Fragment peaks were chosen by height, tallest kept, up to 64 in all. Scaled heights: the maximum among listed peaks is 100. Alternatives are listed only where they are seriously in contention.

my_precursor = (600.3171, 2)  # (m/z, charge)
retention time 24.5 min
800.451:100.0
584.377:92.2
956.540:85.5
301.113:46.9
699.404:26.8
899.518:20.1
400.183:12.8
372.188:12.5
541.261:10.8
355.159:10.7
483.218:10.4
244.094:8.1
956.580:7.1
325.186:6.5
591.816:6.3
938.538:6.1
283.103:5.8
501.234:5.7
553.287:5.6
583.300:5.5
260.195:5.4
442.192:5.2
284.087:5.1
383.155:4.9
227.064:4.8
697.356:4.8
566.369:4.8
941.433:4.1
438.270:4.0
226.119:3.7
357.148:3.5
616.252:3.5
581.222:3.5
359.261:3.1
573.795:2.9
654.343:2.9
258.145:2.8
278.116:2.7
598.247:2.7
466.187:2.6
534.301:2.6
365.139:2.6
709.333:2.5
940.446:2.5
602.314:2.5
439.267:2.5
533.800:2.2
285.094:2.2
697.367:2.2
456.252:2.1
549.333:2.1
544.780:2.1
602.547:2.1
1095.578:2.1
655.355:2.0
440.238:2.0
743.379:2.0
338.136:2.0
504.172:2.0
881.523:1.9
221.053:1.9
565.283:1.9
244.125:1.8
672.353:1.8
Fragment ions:
mz,ion
800.451,y7
584.377,y5
956.540,y9
301.113,b3
699.404,y6
899.518,y8
400.183,b4
372.188,a4
483.218,b5-18
244.094,b2
325.186,internal PQV
938.538,y9-18
283.103,b3-18
501.234,b5
260.195,y2
442.192,internal TDPQ
284.087,b3-17
383.155,b4-17
227.064,b2-17
438.270,internal PQVL
226.119,internal PQ
616.252,b6
359.261,y3
258.145,internal GVT
598.247,b6-18
534.301,y10-18^2 isotope
940.446,b9
533.800,y10-18^2
881.523,y8-18
First choice: DQGVTDPQVLK
P(correct): 0.99
Modifications: none
Error: +0.2 ppm
Share of listed intensity explained: 80%
Bond coverage: 7 of 10
Observed mass: 1198.620 Da
Stretches of unproven order: D1-Q2, P7-Q8, L10-K11

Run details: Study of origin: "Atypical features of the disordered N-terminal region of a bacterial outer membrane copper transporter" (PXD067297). Source species: Caulobacter vibrioides NA1000. The sample: strain: NA1000; medium: PYE. The peptides come from proteins digested with trypsin. Instrument of acquisition: timsTOF Pro.